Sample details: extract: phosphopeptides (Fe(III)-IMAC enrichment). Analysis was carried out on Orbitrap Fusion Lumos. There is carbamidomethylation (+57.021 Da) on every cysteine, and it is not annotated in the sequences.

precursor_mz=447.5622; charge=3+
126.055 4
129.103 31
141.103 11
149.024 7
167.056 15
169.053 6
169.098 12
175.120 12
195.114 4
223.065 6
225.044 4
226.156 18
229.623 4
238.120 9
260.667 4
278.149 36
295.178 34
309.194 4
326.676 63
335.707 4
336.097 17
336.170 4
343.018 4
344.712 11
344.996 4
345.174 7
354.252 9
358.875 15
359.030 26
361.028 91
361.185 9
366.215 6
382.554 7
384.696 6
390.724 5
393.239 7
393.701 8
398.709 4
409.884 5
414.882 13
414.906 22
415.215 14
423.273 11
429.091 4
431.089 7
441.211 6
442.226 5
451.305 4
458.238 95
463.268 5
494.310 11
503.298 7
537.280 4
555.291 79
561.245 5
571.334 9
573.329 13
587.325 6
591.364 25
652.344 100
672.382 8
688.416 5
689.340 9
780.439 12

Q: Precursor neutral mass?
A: First m/z − 1.00728, then × 3: 1339.665 Da.

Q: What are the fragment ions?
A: 175.120: y1 +R | 361.185: y3 +GE | 458.238: y4 +P | 229.623: y4²⁺ | 555.291: y5 +P | 278.149: y5²⁺ | 652.344: y6 +P | 326.676: y6²⁺ | 780.439: y7 +K | 390.724: y7²⁺ | 503.298: y9²⁺ +PK | 415.215: y11³⁺ +AS[Phospho] | 169.098: b2 +PA | 336.097: b3 +S[Phospho] | 561.245: b5 +PK | 689.340: b6 +K | 345.174: b6²⁺ | 393.701: b7²⁺ +P | 442.226: b8²⁺ +P | 441.211: y4-NH3 | 537.280: y5-H2O | 573.329: y11-H3PO4²⁺ | 238.120: b3-H3PO4 | 463.268: b5-H3PO4 | 591.364: b6-H3PO4 | 336.170: b6-H2O²⁺ | 688.416: b7-H3PO4 | 344.712: b7-H3PO4²⁺ | 384.696: b7-H2O²⁺ | 393.239: b8-H3PO4²⁺ | 141.103: a2 | 414.906: precursor-H3PO4³⁺ | 195.114: int PP | 226.156: int PK | 354.252: int PKK | 451.305: int PKKP

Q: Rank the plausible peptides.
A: PAS[Phospho]PKKPPPGER (confidence 99%)